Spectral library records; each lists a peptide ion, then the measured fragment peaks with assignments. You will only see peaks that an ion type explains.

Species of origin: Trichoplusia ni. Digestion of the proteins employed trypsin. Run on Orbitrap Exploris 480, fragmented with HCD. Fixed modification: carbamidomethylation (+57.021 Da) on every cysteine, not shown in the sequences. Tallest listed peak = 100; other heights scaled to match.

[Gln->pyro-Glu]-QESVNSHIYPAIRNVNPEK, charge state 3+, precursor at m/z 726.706
* 129.102 -> 44 "y1-H2O+";
* 130.086 -> 49 "y1-NH3+";
* 136.076 -> 20 "imm Y";
* 147.113 -> 56 "y1+";
* 223.155 -> 9 "HI-CO internal";
* 225.098 -> 14 "SH internal";
* 227.103 -> 18 "PE internal";
* 251.150 -> 15 "HI internal";
* 328.116 -> 12 "b3+";
* 338.182 -> 18 "SHI internal";
* 339.142 -> 12 "NSH internal";
* 373.209 -> 53 "y3+";
* 409.172 -> 11 "b4-H2O+";
* 452.225 -> 12 "NSHI internal";
* 569.324 -> 31 "y10++";
* 628.256 -> 21 "b6+";
* 650.855 -> 39 "y11++";
* 707.397 -> 21 "y12++";
* 707.901 -> 24 "y12++ iso1";
* 721.029 -> 28 "parent-NH3+++";
* 737.324 -> 15 "a7+";
* 747.308 -> 16 "b7-H2O+";
* 765.319 -> 39 "b7+";
* 775.927 -> 28 "y13++";
* 846.431 -> 22 "b15++";
* 846.936 -> 26 "b15++ iso1";
* 867.952 -> 10 "y15-NH3++";
* 876.463 -> 17 "y15++";
* 876.965 -> 26 "y15++ iso1";
* 878.396 -> 52 "b8+";
* 894.942 -> 17 "b16-NH3++";
* 895.438 -> 20 "b16-NH3++ iso1";
* 903.451 -> 100 "b16++";
* 1016.499 -> 22 "b18++";
* 1016.997 -> 45 "b18++ iso1";
* 1041.462 -> 29 "b9+";
* 1137.638 -> 37 "y10+";
* 1300.702 -> 31 "y11+"
Match probability: 0.99

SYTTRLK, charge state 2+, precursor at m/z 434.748
* 129.102 -> 11 "y1-H2O+";
* 130.086 -> 7 "y1-NH3+";
* 136.076 -> 25 "imm Y";
* 147.113 -> 7 "y1+";
* 223.108 -> 100 "a2+";
* 251.103 -> 9 "b2+";
* 300.695 -> 2 "y5-H2O++";
* 309.701 -> 3 "y5++";
* 352.152 -> 2 "b3+";
* 359.205 -> 3 "TTR internal";
* 382.227 -> 2 "y6-H2O++";
* 391.233 -> 5 "y6++";
* 416.298 -> 3 "y3+";
* 425.742 -> 7 "parent-H2O++";
* 517.345 -> 16 "y4+";
* 600.385 -> 6 "y5-H2O+";
* 601.367 -> 5 "y5-NH3+";
* 609.301 -> 3 "b5+";
* 618.393 -> 87 "y5+";
* 722.389 -> 2 "b6+";
* 763.449 -> 2 "y6-H2O+";
* 781.455 -> 5 "y6+"
Match probability: 0.99

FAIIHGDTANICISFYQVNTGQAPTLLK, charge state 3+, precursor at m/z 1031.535
* 120.081 -> 46 "imm F";
* 129.102 -> 8 "y1-H2O+";
* 130.086 -> 11 "y1-NH3+";
* 133.043 -> 36 "imm C(cam)";
* 136.076 -> 38 "imm Y";
* 147.113 -> 22 "y1+";
* 207.112 -> 8 "SF-CO internal";
* 219.112 -> 10 "b2+";
* 235.108 -> 10 "SF internal";
* 246.127 -> 14 "IC-CO internal";
* 260.196 -> 17 "y2+";
* 274.121 -> 14 "IC internal";
* 292.129 -> 31 "YQ internal";
* 312.191 -> 11 "PTL internal";
* 332.197 -> 10 "b3+";
* 343.143 -> 36 "CIS-H2O internal";
* 361.154 -> 10 "CIS internal";
* 373.281 -> 9 "y3+";
* 425.275 -> 8 "PTLL internal";
* 439.198 -> 8 "FYQ internal";
* 520.761 -> 18 "b10++";
* 526.229 -> 8 "SFYQ internal";
* 571.381 -> 100 "y5+";
* 577.303 -> 19 "b11++";
* 582.339 -> 14 "b5+";
* 642.418 -> 44 "y6+";
* 657.318 -> 12 "b12++";
* 748.371 -> 20 "b14-H2O++";
* 754.385 -> 11 "b7+";
* 757.379 -> 10 "b14++";
* 770.477 -> 9 "y7+";
* 827.499 -> 48 "y8+";
* 855.437 -> 10 "b8+";
* 926.472 -> 23 "b9+";
* 928.547 -> 32 "y9+";
* 1025.568 -> 19 "y10-NH3+";
* 1040.515 -> 76 "b10+";
* 1042.592 -> 95 "y10+";
* 1124.636 -> 10 "y11-NH3+";
* 1125.611 -> 14 "a11+";
* 1141.657 -> 56 "y11+";
* 1153.599 -> 95 "b11+";
* 1252.693 -> 19 "y12-NH3+";
* 1269.715 -> 32 "y12+";
* 1313.629 -> 36 "b12+";
* 1398.723 -> 8 "a13+";
* 1426.714 -> 30 "b13+";
* 1432.778 -> 32 "y13+";
* 1495.734 -> 23 "b14-H2O+";
* 1513.742 -> 13 "b14+";
* 1579.846 -> 9 "y14+";
* 1642.803 -> 8 "b15-H2O+";
* 1660.813 -> 12 "b15+";
* 1666.877 -> 16 "y15+";
* 1823.882 -> 8 "b16+";
* 1824.880 -> 10 "b16+ iso1"
Match probability: 0.99